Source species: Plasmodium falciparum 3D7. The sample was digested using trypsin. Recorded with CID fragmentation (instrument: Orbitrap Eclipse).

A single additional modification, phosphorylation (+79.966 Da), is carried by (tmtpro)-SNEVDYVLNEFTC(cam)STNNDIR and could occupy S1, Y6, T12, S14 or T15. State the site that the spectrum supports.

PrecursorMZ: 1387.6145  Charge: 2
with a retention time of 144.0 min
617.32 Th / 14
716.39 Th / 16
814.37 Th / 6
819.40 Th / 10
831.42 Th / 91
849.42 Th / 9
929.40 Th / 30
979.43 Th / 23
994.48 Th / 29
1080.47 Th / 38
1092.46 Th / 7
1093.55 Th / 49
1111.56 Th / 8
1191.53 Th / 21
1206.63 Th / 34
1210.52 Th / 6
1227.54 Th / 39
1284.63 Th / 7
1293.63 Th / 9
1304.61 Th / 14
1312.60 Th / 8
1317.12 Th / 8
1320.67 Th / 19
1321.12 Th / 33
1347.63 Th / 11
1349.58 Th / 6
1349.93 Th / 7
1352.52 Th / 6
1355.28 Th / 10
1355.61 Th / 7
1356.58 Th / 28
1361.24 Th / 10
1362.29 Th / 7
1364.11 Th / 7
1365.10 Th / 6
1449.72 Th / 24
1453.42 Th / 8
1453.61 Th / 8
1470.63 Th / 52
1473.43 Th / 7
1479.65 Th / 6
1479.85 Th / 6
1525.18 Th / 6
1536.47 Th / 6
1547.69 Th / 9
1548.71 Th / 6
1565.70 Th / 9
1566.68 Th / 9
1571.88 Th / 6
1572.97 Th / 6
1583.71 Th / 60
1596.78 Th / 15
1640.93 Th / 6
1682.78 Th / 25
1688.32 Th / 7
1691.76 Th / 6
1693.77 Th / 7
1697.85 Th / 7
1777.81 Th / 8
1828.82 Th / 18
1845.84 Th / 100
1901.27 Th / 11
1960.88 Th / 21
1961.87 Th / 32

Take b5 at 929.40, y15 at 1845.84 and y16 at 1960.88: this evidence fits S1 and not Y6. Fits S1, not T12: y12 at 1470.63, y13 at 1583.71 and y15 at 1845.84. Compatible with y12 at 1470.63, y13 at 1583.71 and y15 at 1845.84: S1. Not compatible: S14. Modified at S1: (tmtpro)-S(ph)NEVDYVLNEFTC(cam)STNNDIR.

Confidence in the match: 99%
Marked peaks: 617.32 b3-H3PO4, 716.39 b4-H3PO4, 814.37 b4, 819.40 y7, 831.42 b5-H3PO4, 929.40 b5, 979.43 y8, 994.48 b6-H3PO4, 1080.47 y9, 1092.46 b6, 1093.55 b7-H3PO4, 1191.53 b7, 1206.63 b8-H3PO4, 1210.52 y10-NH3, 1227.54 y10, 1304.61 b8, 1320.67 b9-H3PO4, 1356.58 y11, 1449.72 b10-H3PO4, 1453.61 y12-NH3, 1470.63 y12, 1547.69 b10, 1565.70 y13-H2O, 1566.68 y13-NH3, 1583.71 y13, 1596.78 b11-H3PO4, 1682.78 y14, 1697.85 b12-H3PO4, 1777.81 b12-H2O, 1828.82 y15-NH3, 1845.84 y15, 1960.88 y16, 1961.87 y16 13C